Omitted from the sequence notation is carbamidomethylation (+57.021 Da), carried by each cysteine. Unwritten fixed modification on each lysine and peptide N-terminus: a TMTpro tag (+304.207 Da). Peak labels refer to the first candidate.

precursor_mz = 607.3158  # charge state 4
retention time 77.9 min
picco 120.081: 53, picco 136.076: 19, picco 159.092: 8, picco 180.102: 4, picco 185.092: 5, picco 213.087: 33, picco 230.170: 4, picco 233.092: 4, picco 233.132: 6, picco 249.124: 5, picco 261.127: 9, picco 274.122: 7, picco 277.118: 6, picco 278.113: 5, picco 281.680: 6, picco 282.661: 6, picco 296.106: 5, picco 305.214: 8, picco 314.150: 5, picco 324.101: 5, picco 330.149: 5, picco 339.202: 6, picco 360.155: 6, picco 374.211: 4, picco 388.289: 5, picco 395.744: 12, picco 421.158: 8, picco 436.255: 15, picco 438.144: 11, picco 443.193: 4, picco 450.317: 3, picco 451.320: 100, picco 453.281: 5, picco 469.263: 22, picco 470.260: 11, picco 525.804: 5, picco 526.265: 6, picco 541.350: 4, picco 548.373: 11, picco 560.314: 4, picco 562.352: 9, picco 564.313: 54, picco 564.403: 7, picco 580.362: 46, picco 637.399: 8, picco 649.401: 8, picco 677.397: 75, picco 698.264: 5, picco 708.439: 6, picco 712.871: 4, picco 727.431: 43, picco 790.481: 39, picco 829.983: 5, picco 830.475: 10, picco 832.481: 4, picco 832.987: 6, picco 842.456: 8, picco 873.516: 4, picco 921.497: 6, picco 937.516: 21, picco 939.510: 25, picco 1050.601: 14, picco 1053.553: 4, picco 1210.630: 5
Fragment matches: y1 +K = 451.320, y2 +E = 580.362, y3 +F = 727.431, y4 +D = 842.456, y5 +P = 939.510, y5^2 = 470.260, y6 +N = 1053.553, b1 +M = 436.255, b2 +Q = 564.313, b3 +L = 677.397, b4 +I = 790.481, b5 +M(ox) = 937.516, b6 +L = 1050.601, b7 +C = 1210.630, y2-18 = 562.352, y2-18^2 = 281.680, y5-18 = 921.497, b5-64 = 873.516, a3 = 649.401, int PD-28 = 185.092, int PD = 213.087, int IM(ox)-28 = 233.132, int FE-28 = 249.124, int IM(ox) = 261.127, int LC = 274.122, int FE = 277.118, int YN = 278.113, int CY-28 = 296.106, int CY = 324.101, int PDF = 360.155, int LIM(ox) = 374.211, int M(ox)LC = 421.158, int CYN = 438.144, imm(F) = 120.081, imm(Y) = 136.076, tag ion = 305.214
Best match: MQLIM(ox)LCYNPDFEK
Confidence: very strong
Mods: oxidation on M5
Share of listed intensity explained: 79%
Protein's organism: Mus musculus
Observed mass: 2425.234 Da
Order not shown by the fragments: none

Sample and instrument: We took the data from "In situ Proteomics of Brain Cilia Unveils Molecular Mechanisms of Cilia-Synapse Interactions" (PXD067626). The origin of the sample is Mus musculus. Conditions of this sample: extract: streptavidin-enriched biotinylated proteins; fraction: fraction 9. Digestion protease: trypsin. The fragmentation method was HCD.